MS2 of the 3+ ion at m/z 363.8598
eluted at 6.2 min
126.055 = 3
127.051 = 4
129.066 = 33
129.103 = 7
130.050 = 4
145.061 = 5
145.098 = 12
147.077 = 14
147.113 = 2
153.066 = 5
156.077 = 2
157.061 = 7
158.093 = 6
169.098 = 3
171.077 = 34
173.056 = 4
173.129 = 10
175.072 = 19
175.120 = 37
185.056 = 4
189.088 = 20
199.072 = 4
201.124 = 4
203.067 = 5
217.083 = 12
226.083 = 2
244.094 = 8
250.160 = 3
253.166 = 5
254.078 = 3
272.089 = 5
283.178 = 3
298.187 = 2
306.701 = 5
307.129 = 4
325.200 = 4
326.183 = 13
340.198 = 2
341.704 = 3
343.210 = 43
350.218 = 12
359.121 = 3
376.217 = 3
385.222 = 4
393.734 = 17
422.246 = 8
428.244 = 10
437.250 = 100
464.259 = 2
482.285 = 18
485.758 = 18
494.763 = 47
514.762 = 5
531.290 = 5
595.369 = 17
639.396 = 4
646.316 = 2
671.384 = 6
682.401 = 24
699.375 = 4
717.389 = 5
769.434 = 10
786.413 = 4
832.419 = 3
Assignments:
175.120  y1
343.210  y3
250.160  y4(2+)
306.701  y5(2+)
350.218  y6(2+)
393.734  y7(2+)
437.250  y8(2+)
494.763  y9(2+)
217.083  b2
158.093  y1-NH3
325.200  y3-H2O
326.183  y3-NH3
482.285  y4-NH3
595.369  y5-NH3
298.187  y5-NH3(2+)
682.401  y6-NH3
341.704  y6-NH3(2+)
769.434  y7-NH3
385.222  y7-NH3(2+)
428.244  y8-H2O(2+)
485.758  y9-H2O(2+)
199.072  b2-H2O
189.088  a2
147.077  internal SS-CO
157.061  internal SS-H2O
169.098  internal PA
173.129  internal SL-CO
175.072  internal SS
185.056  internal DS-H2O
201.124  internal SL
203.067  internal DS
Proposed sequence: TDSSSLRPAR
Probability correct: 99%
Could also be: nothing close
PTMs: none
Calculated mass: 1088.5574 Da
Mass error: +0.1 ppm
Backbone bonds with an ion: 8 of 9
Neutral mass: 1088.558 Da
Order not shown by the fragments: P8-A9

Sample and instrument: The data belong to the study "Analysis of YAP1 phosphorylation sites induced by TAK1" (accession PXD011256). The origin of the sample is Homo sapiens. Digestion was done with trypsin. Acquisition details: instrument LTQ Orbitrap Elite, fragmentation HCD.